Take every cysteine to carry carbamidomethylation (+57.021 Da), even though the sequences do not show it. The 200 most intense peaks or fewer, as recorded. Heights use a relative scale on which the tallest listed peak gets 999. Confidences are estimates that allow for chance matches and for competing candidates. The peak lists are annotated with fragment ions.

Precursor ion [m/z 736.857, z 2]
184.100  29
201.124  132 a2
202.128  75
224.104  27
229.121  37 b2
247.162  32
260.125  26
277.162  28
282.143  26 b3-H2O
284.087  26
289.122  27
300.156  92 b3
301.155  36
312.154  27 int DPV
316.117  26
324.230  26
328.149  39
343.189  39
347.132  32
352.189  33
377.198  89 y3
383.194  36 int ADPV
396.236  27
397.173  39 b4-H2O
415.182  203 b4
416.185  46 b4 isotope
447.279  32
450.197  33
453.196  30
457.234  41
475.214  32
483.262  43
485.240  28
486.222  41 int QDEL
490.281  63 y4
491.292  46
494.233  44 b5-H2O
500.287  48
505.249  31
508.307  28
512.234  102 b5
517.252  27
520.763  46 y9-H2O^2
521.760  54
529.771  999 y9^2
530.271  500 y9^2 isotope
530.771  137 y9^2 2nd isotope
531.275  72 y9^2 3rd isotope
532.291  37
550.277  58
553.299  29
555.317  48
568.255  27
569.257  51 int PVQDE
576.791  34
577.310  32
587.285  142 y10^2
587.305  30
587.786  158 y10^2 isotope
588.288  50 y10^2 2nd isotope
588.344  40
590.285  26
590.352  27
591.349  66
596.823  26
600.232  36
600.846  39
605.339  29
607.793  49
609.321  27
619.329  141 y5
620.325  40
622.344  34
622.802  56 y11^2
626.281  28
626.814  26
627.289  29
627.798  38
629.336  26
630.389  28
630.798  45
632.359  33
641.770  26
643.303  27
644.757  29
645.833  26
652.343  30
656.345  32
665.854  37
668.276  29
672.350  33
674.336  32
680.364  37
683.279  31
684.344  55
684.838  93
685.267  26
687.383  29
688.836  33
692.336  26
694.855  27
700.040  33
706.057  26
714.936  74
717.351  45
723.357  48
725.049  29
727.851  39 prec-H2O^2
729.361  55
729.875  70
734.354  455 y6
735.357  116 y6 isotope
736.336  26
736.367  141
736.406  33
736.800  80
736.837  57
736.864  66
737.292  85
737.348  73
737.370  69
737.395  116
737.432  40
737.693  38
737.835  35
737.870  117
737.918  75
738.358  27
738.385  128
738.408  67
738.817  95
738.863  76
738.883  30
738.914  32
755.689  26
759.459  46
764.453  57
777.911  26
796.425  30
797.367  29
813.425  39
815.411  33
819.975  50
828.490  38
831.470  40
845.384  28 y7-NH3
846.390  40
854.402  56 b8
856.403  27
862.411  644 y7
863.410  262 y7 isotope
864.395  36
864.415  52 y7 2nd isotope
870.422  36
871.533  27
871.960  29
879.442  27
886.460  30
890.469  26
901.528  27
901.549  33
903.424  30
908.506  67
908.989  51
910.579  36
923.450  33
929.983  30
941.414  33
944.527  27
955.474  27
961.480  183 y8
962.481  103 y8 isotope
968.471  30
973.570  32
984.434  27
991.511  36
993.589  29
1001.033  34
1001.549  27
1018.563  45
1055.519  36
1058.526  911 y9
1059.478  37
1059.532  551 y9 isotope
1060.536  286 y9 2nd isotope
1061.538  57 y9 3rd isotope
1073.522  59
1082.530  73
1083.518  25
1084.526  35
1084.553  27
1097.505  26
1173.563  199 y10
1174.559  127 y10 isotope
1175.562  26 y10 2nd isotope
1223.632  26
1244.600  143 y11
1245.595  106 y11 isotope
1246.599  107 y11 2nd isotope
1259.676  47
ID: DIADPVQDELMAR - 99%
Mods: none
Chemical formula: C61H101N17O23S
Calculated mass: 1471.6977 Da
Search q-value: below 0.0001
Measured neutral mass: 1471.699 Da
Residues the ladder does not order: D1-I2, M11-R13

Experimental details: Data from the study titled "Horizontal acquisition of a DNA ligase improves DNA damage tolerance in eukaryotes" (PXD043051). organism=Adineta vaga. Sample details: material: whole animal soluble protein extract. Digest: trypsin. Spectra from timsTOF Pro.